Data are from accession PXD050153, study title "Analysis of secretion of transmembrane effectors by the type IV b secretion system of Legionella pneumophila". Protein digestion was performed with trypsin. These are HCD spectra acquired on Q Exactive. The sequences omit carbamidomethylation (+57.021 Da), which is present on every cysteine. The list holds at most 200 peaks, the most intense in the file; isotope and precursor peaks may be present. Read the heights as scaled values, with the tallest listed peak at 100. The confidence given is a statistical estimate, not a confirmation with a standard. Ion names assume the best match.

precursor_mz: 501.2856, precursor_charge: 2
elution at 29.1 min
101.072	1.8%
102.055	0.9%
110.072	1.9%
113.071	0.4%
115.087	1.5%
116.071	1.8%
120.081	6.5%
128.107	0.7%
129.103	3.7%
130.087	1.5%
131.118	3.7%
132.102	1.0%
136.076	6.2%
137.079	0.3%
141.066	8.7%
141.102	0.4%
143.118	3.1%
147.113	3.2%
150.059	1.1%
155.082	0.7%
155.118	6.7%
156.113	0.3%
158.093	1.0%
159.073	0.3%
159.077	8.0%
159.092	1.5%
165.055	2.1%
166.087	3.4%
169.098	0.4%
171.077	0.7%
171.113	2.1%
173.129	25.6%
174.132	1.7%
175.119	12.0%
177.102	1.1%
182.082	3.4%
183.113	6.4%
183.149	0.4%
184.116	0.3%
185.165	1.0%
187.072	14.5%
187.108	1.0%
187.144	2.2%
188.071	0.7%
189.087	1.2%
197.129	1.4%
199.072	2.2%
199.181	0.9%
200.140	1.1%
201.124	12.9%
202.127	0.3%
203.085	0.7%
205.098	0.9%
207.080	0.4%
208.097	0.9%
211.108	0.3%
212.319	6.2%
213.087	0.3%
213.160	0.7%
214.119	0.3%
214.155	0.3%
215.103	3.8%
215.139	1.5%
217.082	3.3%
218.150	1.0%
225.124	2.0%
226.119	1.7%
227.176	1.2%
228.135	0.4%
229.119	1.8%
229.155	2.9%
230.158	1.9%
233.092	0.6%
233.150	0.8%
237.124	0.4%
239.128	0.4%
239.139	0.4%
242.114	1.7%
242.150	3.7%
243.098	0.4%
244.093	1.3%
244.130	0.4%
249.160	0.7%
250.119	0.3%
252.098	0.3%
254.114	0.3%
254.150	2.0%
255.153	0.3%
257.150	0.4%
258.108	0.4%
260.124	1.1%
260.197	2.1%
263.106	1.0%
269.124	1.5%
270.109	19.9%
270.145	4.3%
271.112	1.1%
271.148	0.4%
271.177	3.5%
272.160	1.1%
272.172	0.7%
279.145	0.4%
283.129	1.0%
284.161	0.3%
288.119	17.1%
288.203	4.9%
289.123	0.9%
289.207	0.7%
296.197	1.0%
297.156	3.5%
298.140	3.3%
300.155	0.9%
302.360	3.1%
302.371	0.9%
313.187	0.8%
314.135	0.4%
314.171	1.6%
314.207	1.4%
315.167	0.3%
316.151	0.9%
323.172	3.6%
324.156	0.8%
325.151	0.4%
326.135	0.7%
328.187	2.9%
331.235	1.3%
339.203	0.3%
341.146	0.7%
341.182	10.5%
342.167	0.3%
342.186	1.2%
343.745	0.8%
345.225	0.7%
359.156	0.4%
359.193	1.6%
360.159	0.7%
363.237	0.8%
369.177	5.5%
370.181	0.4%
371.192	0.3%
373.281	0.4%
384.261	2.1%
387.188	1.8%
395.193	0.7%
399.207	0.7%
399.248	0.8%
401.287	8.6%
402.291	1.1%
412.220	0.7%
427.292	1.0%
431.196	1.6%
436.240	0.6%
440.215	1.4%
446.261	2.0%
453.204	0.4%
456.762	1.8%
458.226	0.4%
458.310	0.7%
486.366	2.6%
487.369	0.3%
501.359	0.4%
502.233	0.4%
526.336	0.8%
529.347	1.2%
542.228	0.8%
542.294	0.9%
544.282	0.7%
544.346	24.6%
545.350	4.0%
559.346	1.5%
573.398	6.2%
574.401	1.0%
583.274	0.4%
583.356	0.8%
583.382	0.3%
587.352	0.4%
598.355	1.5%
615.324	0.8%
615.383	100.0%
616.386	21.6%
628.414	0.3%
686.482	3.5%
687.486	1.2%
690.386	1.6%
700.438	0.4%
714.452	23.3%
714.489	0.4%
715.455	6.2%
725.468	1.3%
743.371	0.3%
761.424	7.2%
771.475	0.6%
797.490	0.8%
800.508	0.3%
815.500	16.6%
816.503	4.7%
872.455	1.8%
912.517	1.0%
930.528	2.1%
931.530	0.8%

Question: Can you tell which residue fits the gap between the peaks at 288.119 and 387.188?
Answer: The interval measures 99.069 and matches valine (V), residue mass 99.068.

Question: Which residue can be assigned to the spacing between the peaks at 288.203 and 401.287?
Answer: The peaks are 113.084 apart, matching leucine or isoleucine (L/I) with residue mass 113.084.

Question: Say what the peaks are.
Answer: 175.119: y1, 288.203: y2, 401.287: y3, 544.346: y4, 615.383: y5, 714.452: y6, 815.500: y7, 930.528: y8, 187.072: b2, 288.119: b3, 387.188: b4, 458.226: b5, 158.093: y1-NH3, 271.177: y2-NH3, 384.261: y3-NH3, 526.336: y4-H2O, 598.355: y5-NH3, 797.490: y7-H2O, 399.248: y7-H2O++, 912.517: y8-H2O, 456.762: y8-H2O++, 270.109: b3-H2O, 369.177: b4-H2O, 440.215: b5-H2O, 583.274: b6-H2O, 159.077: a2, 260.124: a3, 359.193: a4, 143.118: internal-VA-CO, 171.113: internal-VA, 173.129: internal-TV-CO, 183.113: internal-TV-H2O, 187.108: internal-AE(+14.02)-CO, 189.087: internal-DT-CO, 199.072: internal-DT-H2O, 199.181: internal-IL-CO, 201.124: internal-TV, 215.103: internal-AE(+14.02), 217.082: internal-DT, 227.176: internal-IL, 229.155: internal-E(+14.02)I-CO, 239.139: internal-E(+14.02)I-H2O, 254.150: internal-TVA-H2O, 257.150: internal-E(+14.02)I, 272.160: internal-TVA, 298.140: internal-DTV-H2O, 314.171: internal-VAE(+14.02), 316.151: internal-DTV, 328.187: internal-AE(+14.02)I, 174.132: internal-TV-CO isotope, 184.116: internal-TV-H2O isotope, 202.127: internal-TV isotope, 255.153: internal-TVA-H2O isotope, 271.112: b3-H2O isotope, 289.123: b3 isotope, 289.207: y2 isotope, 370.181: b4-H2O isotope, 402.291: y3 isotope, 545.350: y4 isotope, 616.386: y5 isotope, 715.455: y6 isotope, 816.503: y7 isotope, 931.530: y8 isotope

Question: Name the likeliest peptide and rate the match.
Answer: ADTVAE(+14.02)ILR 90%

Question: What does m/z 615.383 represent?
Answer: Assignment for m/z 615.383: y5, i.e. the last 5 residues (AEILR), charge 1+.

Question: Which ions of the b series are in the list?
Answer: b2, b3, b4 and b5.